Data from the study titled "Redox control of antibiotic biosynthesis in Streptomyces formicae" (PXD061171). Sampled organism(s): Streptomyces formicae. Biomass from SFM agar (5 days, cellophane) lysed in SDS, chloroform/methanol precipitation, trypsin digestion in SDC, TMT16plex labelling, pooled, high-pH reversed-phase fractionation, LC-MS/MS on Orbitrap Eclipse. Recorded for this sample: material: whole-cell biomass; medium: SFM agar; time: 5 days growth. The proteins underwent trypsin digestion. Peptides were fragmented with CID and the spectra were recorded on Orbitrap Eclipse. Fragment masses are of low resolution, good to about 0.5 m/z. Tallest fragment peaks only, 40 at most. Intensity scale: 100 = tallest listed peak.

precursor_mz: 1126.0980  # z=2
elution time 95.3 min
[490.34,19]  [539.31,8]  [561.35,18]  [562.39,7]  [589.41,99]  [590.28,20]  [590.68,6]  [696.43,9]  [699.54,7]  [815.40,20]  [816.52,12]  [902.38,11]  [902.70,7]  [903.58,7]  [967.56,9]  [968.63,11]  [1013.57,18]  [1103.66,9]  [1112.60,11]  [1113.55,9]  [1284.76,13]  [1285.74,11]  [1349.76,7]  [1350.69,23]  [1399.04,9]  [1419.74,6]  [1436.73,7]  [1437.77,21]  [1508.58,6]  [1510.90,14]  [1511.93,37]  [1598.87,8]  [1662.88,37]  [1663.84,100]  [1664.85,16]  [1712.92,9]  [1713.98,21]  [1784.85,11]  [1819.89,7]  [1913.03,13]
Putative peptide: [+304.2071]-GAGVPESPLGDLISDAQLAH - fairly confident
PTMs: a TMTpro tag on the N-terminus
Bonds covered: 8 of 19
Measured neutral mass: 2250.181 Da
Cleavage: one end was not made by the enzyme
Order not shown by the fragments: G1-G3, P5-E6, P8-L9, G10-D11, S14-D15, A16-H20
Fragment matches: {"b_4": 589.41, "y_16": 1662.88, "b_6": 815.40, "b_4+i": 590.28, "b_3": 490.34, "a_4 or y_11-H2O^2": 561.35, "b_13": 1510.90, "b_11": 1284.76, "b_6+i": 816.52, "b_7": 902.38, "b_11+i": 1285.74, "b_9": 1112.60, "b_9+i": 1113.55, "y_9": 967.56, "b_15": 1712.92, "y_5": 539.31, "y_14": 1436.73, "y_13": 1349.76, "y_14-NH3": 1419.74}